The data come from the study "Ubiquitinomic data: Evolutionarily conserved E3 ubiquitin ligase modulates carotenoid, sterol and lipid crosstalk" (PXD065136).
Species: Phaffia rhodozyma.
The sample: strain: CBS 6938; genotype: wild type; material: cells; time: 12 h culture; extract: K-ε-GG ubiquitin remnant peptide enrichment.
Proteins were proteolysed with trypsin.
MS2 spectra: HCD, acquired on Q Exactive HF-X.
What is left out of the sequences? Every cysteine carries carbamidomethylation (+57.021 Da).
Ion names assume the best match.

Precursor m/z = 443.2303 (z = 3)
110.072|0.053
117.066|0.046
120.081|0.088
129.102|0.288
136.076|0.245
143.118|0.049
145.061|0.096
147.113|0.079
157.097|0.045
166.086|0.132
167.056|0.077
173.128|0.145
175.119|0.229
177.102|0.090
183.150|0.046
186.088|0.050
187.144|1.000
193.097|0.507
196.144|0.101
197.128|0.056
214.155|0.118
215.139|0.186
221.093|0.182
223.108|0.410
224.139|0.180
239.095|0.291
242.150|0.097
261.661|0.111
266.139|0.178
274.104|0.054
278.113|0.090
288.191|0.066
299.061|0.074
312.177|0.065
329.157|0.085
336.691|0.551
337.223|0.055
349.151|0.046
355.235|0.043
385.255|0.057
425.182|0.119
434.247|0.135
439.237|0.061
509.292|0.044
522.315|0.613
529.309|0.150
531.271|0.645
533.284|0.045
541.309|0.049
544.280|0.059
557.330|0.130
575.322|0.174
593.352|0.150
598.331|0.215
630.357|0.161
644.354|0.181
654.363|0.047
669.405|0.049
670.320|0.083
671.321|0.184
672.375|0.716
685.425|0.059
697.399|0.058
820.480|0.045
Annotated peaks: {"y1": 175.119, "y2": 312.177, "y4": 522.315, "y4^2": 261.661, "y5": 593.352, "y7": 820.480, "b2": 145.061, "b3": 274.104, "a2": 117.066, "immonium H": 110.072, "immonium Y": 136.076}
Potential peptides:
  SGEYANLAPIHR - almost certain
Modified residues: none; Elemental formula: C58H90N18O18; Calculated monoisotopic mass: 1326.6680 Da; Organism: Phaffia rhodozyma; Order taken from the database: S1-G2, Y4-A5, N6-L7, P9-I10